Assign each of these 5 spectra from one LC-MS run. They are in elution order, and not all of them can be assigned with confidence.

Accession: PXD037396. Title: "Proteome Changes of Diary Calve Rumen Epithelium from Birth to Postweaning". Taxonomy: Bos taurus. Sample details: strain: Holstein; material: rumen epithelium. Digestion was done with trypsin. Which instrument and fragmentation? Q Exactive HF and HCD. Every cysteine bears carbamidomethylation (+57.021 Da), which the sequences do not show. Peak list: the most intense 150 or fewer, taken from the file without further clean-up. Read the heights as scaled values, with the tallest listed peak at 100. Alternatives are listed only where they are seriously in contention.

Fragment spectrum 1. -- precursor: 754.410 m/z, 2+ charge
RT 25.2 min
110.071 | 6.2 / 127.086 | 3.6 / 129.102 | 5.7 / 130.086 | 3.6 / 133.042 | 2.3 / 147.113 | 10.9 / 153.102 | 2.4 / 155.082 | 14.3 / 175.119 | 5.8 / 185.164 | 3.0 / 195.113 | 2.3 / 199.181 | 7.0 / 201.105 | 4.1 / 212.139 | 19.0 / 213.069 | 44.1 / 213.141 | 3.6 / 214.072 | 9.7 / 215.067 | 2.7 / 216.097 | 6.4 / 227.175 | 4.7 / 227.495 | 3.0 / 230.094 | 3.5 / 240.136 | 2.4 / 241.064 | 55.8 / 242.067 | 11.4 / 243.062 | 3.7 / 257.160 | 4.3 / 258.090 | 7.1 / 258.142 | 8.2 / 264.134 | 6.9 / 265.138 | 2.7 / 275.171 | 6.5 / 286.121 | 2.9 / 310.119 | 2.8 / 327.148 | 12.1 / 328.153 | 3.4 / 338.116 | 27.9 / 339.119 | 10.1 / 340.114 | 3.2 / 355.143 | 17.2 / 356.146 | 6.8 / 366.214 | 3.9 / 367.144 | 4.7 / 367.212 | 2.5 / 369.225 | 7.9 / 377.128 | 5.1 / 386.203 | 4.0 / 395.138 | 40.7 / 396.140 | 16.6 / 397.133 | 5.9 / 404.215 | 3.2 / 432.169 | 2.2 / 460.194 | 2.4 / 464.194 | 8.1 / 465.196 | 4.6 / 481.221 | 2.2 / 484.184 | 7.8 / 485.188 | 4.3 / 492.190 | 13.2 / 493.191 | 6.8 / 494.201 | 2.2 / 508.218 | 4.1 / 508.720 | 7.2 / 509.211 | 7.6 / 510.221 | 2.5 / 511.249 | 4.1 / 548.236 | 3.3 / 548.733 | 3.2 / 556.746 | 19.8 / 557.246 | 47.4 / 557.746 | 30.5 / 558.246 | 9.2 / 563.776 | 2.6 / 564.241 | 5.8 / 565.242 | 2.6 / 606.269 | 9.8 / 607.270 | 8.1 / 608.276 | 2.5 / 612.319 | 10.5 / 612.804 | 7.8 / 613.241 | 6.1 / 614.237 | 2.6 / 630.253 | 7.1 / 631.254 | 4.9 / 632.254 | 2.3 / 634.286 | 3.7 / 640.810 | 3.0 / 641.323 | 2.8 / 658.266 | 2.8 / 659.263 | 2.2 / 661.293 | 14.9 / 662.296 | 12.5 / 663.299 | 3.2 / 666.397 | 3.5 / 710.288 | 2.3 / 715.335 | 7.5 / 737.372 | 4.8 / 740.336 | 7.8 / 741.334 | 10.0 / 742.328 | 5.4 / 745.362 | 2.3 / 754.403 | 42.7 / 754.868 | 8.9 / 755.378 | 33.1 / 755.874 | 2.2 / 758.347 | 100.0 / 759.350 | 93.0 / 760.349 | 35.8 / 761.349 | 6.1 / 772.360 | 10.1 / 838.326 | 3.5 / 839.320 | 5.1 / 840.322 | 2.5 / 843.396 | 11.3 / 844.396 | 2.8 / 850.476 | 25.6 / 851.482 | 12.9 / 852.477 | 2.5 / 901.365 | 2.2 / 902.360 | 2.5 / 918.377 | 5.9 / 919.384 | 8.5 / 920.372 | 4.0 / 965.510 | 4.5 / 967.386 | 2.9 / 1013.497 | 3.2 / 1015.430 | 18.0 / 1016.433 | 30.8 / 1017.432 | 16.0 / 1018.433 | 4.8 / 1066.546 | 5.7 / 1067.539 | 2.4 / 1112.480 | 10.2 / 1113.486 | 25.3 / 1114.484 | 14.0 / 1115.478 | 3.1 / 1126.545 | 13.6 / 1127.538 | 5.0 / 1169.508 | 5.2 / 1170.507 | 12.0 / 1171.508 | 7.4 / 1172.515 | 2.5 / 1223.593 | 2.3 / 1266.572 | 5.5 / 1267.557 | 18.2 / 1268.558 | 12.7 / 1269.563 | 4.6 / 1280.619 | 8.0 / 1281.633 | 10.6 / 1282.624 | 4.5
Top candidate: ILSQTDPSPVTPPR (0.90)
PTMs: none
Peaks accounted for: 175.119 (y1) | 199.181 (a2) | 227.175 (b2) | 369.225 (y3) | 641.323 (y12^2) | 666.397 (y6) | 737.372 (b7-18) | 850.476 (y8) | 851.482 (y8 13C) | 965.510 (y9) | 1066.546 (y10) | 1281.633 (y12)

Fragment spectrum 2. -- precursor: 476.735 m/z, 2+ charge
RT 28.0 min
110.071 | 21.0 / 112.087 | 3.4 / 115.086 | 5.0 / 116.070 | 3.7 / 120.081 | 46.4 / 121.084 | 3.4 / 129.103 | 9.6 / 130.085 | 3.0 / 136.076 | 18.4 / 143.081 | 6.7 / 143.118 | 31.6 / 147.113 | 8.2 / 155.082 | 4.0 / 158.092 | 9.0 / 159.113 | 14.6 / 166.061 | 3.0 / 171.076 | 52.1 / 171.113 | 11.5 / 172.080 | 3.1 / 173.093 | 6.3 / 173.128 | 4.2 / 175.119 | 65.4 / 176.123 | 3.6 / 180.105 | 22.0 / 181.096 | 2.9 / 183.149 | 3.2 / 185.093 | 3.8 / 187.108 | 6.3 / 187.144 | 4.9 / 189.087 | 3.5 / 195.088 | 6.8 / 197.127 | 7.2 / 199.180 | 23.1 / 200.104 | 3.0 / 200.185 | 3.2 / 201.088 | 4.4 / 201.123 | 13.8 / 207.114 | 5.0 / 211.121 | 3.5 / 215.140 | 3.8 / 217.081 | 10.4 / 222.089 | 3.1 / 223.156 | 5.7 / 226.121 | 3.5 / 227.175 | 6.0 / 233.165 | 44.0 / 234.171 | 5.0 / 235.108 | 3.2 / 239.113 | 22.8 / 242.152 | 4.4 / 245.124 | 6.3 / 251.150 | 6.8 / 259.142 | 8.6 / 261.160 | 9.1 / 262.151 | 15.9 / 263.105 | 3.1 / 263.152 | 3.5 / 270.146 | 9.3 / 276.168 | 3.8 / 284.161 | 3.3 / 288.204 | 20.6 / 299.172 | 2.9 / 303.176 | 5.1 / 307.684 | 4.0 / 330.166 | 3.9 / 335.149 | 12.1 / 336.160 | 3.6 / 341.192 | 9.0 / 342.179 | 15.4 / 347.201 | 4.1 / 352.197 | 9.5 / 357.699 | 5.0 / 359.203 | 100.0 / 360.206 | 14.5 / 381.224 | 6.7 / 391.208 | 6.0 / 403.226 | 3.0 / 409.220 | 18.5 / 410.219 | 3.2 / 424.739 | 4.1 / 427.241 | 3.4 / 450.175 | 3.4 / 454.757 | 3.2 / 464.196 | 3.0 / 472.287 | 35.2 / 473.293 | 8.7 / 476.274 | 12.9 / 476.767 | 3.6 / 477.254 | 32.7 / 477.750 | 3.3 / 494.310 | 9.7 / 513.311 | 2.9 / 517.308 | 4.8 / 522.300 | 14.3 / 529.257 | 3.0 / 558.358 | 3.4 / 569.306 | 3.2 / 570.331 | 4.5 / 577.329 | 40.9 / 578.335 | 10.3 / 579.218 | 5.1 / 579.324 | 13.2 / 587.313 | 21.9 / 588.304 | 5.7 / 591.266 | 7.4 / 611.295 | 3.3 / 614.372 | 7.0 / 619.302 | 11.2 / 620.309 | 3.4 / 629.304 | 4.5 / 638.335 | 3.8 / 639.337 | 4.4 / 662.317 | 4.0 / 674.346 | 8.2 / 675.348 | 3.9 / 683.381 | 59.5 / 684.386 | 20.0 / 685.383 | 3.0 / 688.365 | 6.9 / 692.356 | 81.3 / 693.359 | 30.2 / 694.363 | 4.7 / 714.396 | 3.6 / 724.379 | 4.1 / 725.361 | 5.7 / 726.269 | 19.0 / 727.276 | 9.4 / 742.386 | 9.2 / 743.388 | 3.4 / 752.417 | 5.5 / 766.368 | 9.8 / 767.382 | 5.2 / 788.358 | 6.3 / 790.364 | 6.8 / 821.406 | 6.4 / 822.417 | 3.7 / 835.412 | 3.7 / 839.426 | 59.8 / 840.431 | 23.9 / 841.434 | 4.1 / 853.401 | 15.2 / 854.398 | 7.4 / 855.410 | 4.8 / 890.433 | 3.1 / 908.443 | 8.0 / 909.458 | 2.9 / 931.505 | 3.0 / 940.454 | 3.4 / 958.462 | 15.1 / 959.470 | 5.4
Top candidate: VSFTDDIR (0.75)
Peaks accounted for: 112.087 (imm R-17) | 120.081 (imm F) | 121.084 (imm F 13C) | 158.092 (y1-17) | 159.113 (a2) | 175.119 (y1) | 176.123 (y1 13C) | 187.108 (b2) | 288.204 (y2) | 403.226 (y3) | 619.302 (y5) | 620.309 (y5 13C) | 766.368 (y6) | 853.401 (y7) | 854.398 (y7 13C)

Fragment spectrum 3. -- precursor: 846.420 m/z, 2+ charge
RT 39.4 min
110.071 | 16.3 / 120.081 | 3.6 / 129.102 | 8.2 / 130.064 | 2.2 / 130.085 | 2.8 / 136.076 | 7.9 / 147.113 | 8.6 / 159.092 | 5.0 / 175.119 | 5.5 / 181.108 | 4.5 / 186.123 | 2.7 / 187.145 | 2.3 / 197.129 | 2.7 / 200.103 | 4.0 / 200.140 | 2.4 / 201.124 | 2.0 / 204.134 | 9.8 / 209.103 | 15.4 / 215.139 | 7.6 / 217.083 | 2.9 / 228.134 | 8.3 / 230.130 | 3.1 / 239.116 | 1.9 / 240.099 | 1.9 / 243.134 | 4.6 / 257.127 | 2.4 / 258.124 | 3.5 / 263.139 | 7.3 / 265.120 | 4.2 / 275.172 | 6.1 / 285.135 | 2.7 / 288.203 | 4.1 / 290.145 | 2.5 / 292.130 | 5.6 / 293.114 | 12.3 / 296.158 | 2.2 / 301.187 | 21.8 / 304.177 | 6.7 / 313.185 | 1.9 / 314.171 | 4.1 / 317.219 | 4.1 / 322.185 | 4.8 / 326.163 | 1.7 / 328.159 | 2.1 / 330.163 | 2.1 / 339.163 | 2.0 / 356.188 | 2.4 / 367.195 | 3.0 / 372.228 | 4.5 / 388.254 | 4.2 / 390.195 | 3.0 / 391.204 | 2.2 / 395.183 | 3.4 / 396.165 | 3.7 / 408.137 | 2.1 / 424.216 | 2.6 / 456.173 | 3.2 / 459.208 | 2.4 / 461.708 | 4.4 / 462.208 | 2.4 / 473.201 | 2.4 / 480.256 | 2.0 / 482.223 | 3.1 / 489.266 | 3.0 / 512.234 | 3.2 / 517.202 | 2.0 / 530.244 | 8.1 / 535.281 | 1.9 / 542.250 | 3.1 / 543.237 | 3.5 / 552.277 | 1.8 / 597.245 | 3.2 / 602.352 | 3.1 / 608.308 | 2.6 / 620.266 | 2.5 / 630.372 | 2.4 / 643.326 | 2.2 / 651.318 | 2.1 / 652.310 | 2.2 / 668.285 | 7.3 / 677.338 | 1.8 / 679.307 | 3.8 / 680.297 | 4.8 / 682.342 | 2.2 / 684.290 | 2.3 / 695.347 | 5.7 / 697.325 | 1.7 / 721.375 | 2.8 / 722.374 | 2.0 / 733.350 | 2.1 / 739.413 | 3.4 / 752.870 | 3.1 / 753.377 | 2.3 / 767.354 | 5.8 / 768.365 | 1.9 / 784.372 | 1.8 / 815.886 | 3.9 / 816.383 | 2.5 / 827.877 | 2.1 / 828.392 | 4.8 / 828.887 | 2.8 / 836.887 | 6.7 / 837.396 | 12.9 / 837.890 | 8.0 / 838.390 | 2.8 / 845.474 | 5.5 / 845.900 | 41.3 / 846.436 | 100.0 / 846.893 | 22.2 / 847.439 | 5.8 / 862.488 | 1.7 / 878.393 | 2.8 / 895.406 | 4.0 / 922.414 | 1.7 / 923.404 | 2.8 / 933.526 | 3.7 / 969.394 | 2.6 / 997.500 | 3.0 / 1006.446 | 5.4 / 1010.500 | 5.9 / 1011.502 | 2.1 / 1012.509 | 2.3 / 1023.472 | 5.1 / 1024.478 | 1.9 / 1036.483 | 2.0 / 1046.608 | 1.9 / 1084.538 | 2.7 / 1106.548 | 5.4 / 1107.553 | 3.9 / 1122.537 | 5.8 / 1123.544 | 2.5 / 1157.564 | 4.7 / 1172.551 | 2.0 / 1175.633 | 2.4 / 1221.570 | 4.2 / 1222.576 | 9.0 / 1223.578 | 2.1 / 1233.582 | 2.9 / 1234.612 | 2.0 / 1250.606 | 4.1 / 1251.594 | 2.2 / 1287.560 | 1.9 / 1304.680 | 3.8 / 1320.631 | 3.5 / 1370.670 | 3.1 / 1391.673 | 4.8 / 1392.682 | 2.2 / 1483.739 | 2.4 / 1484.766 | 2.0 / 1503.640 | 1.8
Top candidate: HAISAQSPFAFYAPGK (0.90)
PTMs: none; Taxon: Bos taurus
Peaks accounted for: 110.071 (imm H) | 120.081 (imm F) | 129.102 (y1-18) | 130.085 (y1-17) | 136.076 (imm Y) | 147.113 (y1) | 181.108 (a2) | 186.123 (y2-18) | 204.134 (y2) | 209.103 (b2) | 301.187 (y3) | 304.177 (b3-18) | 322.185 (b3) | 372.228 (y4) | 391.204 (b4-18) | 480.256 (b5) | 535.281 (y5) | 608.308 (b6) | 652.310 (b12-17^2) | 677.338 (b7-18) | 682.342 (y6) | 695.347 (b7) | 997.500 (y9) | 1010.500 (b10) | 1011.502 (b10 13C) | 1012.509 (b10 13C2) | 1084.538 (y10) | 1157.564 (b11) | 1320.631 (b12) | 1370.670 (y13) | 1391.673 (b13) | 1392.682 (b13 13C) | 1483.739 (y14)

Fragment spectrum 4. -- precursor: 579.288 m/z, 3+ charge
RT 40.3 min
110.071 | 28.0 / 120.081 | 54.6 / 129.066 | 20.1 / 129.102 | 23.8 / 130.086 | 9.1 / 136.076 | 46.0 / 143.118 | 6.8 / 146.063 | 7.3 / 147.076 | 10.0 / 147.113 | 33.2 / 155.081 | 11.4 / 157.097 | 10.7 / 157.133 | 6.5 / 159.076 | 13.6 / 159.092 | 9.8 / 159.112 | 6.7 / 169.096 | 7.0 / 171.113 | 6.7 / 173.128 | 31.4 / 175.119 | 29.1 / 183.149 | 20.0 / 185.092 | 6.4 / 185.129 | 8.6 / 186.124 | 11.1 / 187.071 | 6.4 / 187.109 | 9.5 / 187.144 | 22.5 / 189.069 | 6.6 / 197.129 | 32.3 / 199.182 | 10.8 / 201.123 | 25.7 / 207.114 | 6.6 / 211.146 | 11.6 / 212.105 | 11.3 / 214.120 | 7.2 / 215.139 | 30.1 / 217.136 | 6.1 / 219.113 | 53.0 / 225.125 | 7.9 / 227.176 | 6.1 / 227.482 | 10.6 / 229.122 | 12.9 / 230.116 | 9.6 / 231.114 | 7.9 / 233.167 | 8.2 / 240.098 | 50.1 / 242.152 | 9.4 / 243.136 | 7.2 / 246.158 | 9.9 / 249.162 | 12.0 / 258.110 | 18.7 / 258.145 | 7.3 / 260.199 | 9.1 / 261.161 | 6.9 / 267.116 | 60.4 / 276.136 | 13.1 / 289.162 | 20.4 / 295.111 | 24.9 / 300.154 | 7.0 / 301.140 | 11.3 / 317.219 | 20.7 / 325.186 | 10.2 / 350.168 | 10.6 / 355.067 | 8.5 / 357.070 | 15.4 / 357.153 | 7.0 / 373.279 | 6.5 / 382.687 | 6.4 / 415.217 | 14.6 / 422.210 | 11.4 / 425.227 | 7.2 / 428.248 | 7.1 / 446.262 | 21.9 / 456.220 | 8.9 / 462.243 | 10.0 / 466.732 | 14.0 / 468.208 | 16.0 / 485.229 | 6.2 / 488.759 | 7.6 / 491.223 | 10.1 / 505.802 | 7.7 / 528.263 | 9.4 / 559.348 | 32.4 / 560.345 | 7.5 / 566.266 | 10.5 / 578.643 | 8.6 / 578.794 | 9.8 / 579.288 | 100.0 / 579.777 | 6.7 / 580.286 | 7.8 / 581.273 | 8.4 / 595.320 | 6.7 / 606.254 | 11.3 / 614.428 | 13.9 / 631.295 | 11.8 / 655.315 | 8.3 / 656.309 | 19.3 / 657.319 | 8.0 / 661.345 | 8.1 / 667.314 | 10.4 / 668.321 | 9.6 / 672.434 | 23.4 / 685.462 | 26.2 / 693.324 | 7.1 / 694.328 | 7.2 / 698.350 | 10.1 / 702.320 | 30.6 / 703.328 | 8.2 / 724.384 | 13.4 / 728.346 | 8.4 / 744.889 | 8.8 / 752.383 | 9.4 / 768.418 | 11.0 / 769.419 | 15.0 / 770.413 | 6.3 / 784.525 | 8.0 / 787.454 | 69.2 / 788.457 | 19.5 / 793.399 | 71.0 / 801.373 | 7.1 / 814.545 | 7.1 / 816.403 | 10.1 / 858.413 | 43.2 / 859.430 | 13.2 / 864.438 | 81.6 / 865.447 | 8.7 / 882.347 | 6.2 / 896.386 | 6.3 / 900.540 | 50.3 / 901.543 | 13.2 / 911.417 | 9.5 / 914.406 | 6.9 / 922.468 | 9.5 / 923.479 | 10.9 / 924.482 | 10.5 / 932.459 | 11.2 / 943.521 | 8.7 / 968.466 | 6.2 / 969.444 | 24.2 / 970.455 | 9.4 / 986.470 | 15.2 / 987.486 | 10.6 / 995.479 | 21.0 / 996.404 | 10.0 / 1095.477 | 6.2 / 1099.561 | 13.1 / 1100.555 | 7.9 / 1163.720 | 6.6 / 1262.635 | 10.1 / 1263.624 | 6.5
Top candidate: VGMSVYIQGVASEHMK (0.99)
PTMs: none; Taxon: Bos taurus
Peaks accounted for: 110.071 (imm H) | 129.102 (a2) | 130.086 (y1-17) | 136.076 (imm Y) | 147.113 (y1) | 157.097 (b2) | 415.217 (y3) | 456.220 (b5-18) | 485.229 (y9-17^2) | 579.288 (p^3) | 631.295 (y5) | 702.320 (y6) | 703.328 (y6 13C) | 858.413 (y8) | 968.466 (y9-18) | 969.444 (y9-17) | 970.455 (y9-17 13C) | 986.470 (y9) | 1099.561 (y10) | 1100.555 (y10 13C) | 1262.635 (y11)
Probably mixed in: EQIDIIEGIK (2+, m/z 579.32): 258.110 (b2) | 260.199 (y2) | 317.219 (y3) | 446.262 (y4) | 559.348 (y5) | 672.434 (y6) | 787.454 (y7) | 900.540 (y8)

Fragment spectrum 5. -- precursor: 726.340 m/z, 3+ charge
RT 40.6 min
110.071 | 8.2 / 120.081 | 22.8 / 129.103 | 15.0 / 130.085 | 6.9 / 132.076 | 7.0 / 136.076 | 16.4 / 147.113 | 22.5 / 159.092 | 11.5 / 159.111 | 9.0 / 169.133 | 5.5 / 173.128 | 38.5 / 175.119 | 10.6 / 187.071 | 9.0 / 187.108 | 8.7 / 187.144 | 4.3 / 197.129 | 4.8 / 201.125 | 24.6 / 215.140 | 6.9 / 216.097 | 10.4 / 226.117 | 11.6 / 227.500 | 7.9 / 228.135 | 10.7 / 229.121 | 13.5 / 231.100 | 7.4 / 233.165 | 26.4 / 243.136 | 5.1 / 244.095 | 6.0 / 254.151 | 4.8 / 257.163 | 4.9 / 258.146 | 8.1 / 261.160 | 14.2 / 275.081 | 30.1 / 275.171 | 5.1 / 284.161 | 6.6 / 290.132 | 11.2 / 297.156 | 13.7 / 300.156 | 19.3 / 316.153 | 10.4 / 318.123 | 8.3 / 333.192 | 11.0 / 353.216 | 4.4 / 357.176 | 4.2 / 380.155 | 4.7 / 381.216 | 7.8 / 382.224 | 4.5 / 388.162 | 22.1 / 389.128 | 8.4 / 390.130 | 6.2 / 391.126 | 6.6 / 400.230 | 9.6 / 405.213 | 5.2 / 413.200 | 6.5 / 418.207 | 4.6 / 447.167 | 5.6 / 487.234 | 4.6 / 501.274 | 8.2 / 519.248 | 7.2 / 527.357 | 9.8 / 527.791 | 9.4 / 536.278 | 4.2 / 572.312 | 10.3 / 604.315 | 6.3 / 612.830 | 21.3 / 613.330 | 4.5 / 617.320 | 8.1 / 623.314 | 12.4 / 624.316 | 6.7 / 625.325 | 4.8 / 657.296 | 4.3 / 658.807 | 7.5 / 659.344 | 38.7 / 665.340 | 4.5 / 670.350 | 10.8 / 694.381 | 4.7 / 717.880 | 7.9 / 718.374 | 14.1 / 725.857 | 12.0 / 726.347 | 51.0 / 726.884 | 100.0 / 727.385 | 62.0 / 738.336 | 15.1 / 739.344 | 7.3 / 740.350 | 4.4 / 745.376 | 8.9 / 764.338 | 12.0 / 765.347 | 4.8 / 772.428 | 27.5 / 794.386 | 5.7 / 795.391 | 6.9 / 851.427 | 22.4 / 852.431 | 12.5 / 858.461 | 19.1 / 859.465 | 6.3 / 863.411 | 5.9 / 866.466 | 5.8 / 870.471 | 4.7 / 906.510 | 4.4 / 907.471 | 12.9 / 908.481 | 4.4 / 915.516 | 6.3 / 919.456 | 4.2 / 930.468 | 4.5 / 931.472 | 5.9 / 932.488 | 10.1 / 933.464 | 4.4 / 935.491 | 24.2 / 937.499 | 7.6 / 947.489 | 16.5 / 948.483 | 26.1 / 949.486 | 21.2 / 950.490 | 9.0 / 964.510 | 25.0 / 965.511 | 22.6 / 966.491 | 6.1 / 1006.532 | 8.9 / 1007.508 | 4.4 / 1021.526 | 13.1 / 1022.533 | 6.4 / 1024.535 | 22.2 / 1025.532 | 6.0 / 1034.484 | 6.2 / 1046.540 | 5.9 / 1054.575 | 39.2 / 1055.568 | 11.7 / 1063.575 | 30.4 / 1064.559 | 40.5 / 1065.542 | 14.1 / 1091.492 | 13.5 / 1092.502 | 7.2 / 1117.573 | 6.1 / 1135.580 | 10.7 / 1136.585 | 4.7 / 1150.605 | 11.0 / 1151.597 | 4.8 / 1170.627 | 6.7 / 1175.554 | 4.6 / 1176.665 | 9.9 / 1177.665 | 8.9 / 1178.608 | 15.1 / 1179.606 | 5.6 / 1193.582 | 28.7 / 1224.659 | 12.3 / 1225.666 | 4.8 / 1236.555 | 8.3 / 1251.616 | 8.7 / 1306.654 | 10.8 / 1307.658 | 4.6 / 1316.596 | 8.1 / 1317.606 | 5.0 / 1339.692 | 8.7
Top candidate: LNEASFQAPQGGNVCGVDWK (0.90)
PTMs: only the fixed ones; Taxon: Bos taurus
Peaks accounted for: 120.081 (imm F) | 129.103 (y1-18) | 130.085 (y1-17) | 147.113 (y1) | 159.092 (imm W) | 216.097 (y3-17^2) | 228.135 (b2) | 333.192 (y2) | 357.176 (b3) | 604.315 (y5) | 658.807 (y12^2) | 764.338 (y6) | 765.347 (y6 13C) | 863.411 (y7) | 1034.484 (y9) | 1091.492 (y10) | 1092.502 (y10 13C) | 1316.596 (y12) | 1317.606 (y12 13C)
Probably mixed in: MWEVLESTTQTK (2+, m/z 726.86): 447.167 (b3) | 794.386 (y7) | 907.471 (y8) | 1135.580 (y10)